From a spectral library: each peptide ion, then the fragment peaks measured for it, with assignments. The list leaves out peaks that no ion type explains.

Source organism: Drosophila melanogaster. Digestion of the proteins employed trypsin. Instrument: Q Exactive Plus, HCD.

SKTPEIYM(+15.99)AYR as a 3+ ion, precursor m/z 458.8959
{102.055, 0.082} "E immonium"
{112.087, 0.058} "R-NH3 immonium"
{136.076, 1.000} "Y immonium"
{158.093, 0.056} "y1-NH3"
{175.119, 0.292} "y1"
{199.108, 0.103} "b2-NH3"
{216.135, 0.211} "b2"
{246.632, 0.042} "y4-CH4SO 2+"
{278.631, 0.046} "y4 2+"
{310.139, 0.051} "internal-TPE-H2O"
{317.182, 0.080} "b3"
{321.156, 0.039} "y2-NH3"
{328.150, 0.071} "internal-TPE"
{328.164, 0.068} "y5-CH4SO 2+"
{338.182, 0.133} "y2"
{340.187, 0.060} "internal-PEI"
{360.163, 0.208} "y5 2+"
{409.220, 0.399} "y3"
{492.257, 0.283} "y4-CH4SO"
{497.753, 0.085} "y8-CH4SO 2+"
{525.268, 0.116} "b5-H2O"
{529.752, 0.051} "y8 2+"
{530.254, 0.054} "y8 2+ iso1"
{543.278, 0.187} "b5"
{548.278, 0.077} "y9-CH4SO 2+"
{556.255, 0.420} "y4"
{580.277, 0.067} "y9 2+"
{638.352, 0.143} "b6-H2O"
{655.320, 0.249} "y5-CH4SO"
{656.366, 0.141} "b6"
{719.318, 0.302} "y5"
{768.404, 0.050} "y6-CH4SO"
Confidence: firm

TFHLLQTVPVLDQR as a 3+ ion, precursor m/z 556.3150
{120.081, 0.075} "F immonium"
{169.134, 0.147} "internal-VP-CO"
{173.129, 0.051} "internal-TV-CO"
{175.119, 0.072} "y1"
{183.113, 0.025} "internal-TV-H2O"
{197.129, 0.086} "internal-VP"
{199.181, 0.024} "internal-LL-CO"
{201.124, 0.353} "internal-TV"
{221.129, 0.026} "a2"
{227.176, 0.015} "internal-LL"
{229.119, 0.265} "internal-LD"
{251.151, 0.030} "internal-HL"
{285.135, 0.015} "internal-FH"
{286.151, 0.027} "y2-NH3"
{303.178, 0.396} "y2"
{310.213, 0.014} "internal-PVL"
{361.703, 0.019} "b6-H2O 2+"
{364.209, 0.225} "y6 2+"
{370.710, 0.016} "b6 2+"
{386.183, 0.096} "b3"
{412.228, 0.088} "b7-H2O 2+"
{418.205, 0.028} "y3"
{421.233, 0.026} "b7 2+"
{425.240, 0.020} "internal-PVLD"
{499.268, 0.090} "b4"
{514.266, 0.017} "y4-NH3"
{531.289, 0.162} "y4"
{584.357, 0.018} "a5"
{612.350, 0.098} "b5"
{625.367, 0.031} "b11 2+"
{630.358, 0.085} "y5"
{722.398, 0.013} "b6-H2O"
{727.410, 1.000} "y6"
{740.409, 0.102} "b6"
{823.446, 0.196} "b7-H2O"
{841.457, 0.137} "b7"
{922.517, 0.038} "b8-H2O"
{940.527, 0.013} "b8"
Confidence: firm

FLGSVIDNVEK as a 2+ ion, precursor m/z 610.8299
{86.097, 1.000} "L/I immonium"
{102.056, 0.030} "E immonium"
{120.081, 0.599} "F immonium"
{129.103, 0.182} "y1-H2O"
{130.087, 0.061} "y1-NH3"
{147.113, 0.080} "y1"
{171.113, 0.040} "internal-LG"
{201.124, 0.090} "internal-ID-CO"
{229.119, 0.031} "internal-ID"
{233.165, 0.716} "a2"
{261.160, 0.251} "b2"
{318.181, 0.039} "b3"
{375.225, 0.026} "y3"
{489.269, 0.065} "y4"
{604.293, 0.066} "y5"
{717.378, 0.173} "y6"
{816.446, 0.074} "y7"
{903.479, 0.063} "y8"
{942.494, 0.039} "y9-H2O"
{960.500, 0.562} "y9"
{1073.582, 0.030} "y10"
Confidence: firm

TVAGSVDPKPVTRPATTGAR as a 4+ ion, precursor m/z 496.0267
{143.118, 0.026} "internal-VA-CO"
{158.093, 0.032} "y1-NH3"
{171.113, 0.046} "internal-VA"
{173.129, 1.000} "a2"
{175.119, 0.177} "y1"
{197.129, 0.029} "internal-PV"
{198.088, 0.046} "internal-AGS-H2O"
{201.123, 0.271} "b2"
{216.098, 0.082} "internal-AGS"
{226.155, 0.148} "internal-PK"
{228.135, 0.035} "internal-VAG"
{244.166, 0.039} "a3"
{254.150, 0.028} "b3-H2O"
{302.135, 0.059} "internal-SVD"
{359.156, 0.059} "internal-GSVD"
{451.265, 0.137} "y13 3+"
{489.606, 0.071} "y14 3+"
{522.631, 0.035} "y15 3+"
{522.965, 0.040} "y15 3+ iso1"
{551.641, 0.064} "y16 3+"
{551.977, 0.089} "y16 3+ iso1"
{563.821, 0.699} "y11 2+"
{570.649, 0.245} "y17 3+"
{594.328, 0.998} "y18 3+"
{627.867, 0.059} "y12 2+"
{673.365, 0.075} "y7"
{676.394, 0.820} "y13 2+"
{733.908, 0.122} "y14 2+"
{734.409, 0.135} "y14 2+ iso1"
{826.960, 0.033} "y16 2+"
Confidence: firm

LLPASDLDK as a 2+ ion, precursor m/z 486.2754
{70.066, 0.332} "P immonium"
{84.081, 0.189} "K-NH3 immonium"
{86.097, 1.000} "L/I immonium"
{88.040, 0.021} "D immonium"
{129.102, 0.280} "y1-H2O"
{130.086, 0.090} "y1-NH3"
{141.102, 0.057} "internal-PA-CO"
{147.113, 0.184} "y1"
{159.077, 0.020} "internal-AS"
{169.097, 0.053} "internal-PA"
{199.181, 0.453} "a2"
{201.124, 0.035} "internal-DL-CO"
{227.176, 0.178} "b2"
{229.119, 0.017} "internal-DL"
{244.129, 0.020} "y2-H2O"
{256.129, 0.023} "internal-PAS"
{364.185, 0.037} "y7-H2O 2+"
{371.156, 0.033} "internal-PASD"
{373.190, 0.842} "y7 2+"
{375.224, 0.030} "y3"
{484.239, 0.024} "internal-PASDL"
{577.282, 0.080} "y5"
{599.268, 0.067} "internal-PASDLD"
{648.321, 0.083} "y6"
{745.372, 0.395} "y7"
Confidence: good